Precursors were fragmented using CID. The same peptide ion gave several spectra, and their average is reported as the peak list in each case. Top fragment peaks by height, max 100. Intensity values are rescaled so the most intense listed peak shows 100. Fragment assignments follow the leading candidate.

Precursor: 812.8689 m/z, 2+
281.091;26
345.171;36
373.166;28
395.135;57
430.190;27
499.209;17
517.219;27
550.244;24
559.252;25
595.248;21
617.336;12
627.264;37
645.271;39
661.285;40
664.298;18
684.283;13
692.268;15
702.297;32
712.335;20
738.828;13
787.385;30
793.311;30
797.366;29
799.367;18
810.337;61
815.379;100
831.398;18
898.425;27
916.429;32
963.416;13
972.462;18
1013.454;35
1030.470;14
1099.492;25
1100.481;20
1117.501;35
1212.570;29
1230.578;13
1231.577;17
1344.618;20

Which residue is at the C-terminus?
It is methionine (M).

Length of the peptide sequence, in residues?
Peptide length = 16 residues.

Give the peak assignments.
ion	m/z
y2 +MM	281.09
y3 +N	395.14
y5 +SI	595.25
y7 +TN	810.34
b4	373.17
b5 +G	430.19
b6 +S	517.22
b7 +Q	645.27
b8 +G	702.30
b9 +I	815.38
b10 +T	916.43
b11 +N	1030.47
b12 +S	1117.50
b13 +I	1230.58
b14 +N	1344.62
y6-NH3	692.27
y7-NH3	793.31
y9-NH3	963.42
b6-H2O	499.21
b7-H2O	627.26
b8-H2O	684.28
b9-H2O	797.37
b10-H2O	898.43
b11-NH3	1013.45
b12-H2O	1099.49
b12-NH3	1100.48
b13-H2O	1212.57
a4	345.17
a9	787.39
b13 iso1	1231.58

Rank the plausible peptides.
DSGIGSQGITNSINMM (confidence 99%)

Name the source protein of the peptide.
NADP-dependent glyceraldehyde-3-phosphate dehydrogenase (GPN1, Q43272), residues 465 to 480.

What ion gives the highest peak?
The ion b9 accounts for m/z 815.379: the first 9 residues (DSGIGSQGI), charge 1+.

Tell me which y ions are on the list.
y2, y3, y5 and y7.

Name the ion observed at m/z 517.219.
m/z 517.219 is identified as b6, representing the first 6 residues (DSGIGS), charge 1+.